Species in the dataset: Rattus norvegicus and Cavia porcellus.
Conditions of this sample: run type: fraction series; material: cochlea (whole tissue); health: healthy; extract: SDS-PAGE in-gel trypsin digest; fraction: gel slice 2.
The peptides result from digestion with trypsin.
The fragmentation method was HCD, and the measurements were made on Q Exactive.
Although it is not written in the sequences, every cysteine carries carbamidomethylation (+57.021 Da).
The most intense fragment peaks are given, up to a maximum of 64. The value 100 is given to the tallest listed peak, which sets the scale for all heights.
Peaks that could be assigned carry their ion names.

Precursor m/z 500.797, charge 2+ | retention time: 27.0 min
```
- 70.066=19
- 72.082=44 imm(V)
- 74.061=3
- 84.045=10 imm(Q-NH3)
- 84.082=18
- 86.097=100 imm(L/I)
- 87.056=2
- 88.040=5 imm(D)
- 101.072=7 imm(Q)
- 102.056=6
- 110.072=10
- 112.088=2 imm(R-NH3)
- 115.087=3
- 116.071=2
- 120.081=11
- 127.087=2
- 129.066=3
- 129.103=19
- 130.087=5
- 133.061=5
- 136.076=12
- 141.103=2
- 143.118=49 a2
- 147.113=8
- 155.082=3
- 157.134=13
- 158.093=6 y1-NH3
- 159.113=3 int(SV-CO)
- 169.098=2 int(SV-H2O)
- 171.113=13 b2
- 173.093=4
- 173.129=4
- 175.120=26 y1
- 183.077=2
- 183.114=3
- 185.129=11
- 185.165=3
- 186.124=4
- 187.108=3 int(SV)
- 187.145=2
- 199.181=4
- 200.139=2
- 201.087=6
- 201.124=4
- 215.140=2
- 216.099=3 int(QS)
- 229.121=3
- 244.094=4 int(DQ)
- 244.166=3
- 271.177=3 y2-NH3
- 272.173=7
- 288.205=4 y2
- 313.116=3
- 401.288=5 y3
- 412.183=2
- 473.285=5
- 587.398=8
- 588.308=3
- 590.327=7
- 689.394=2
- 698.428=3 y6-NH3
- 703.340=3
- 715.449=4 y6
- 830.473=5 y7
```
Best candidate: AVDQSVLLR (98%)
PTMs: none
Monoisotopic mass: 999.5713 Da
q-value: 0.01
Observed mass: 999.579 Da
Order not shown by the fragments: A1-V2, Q4-V6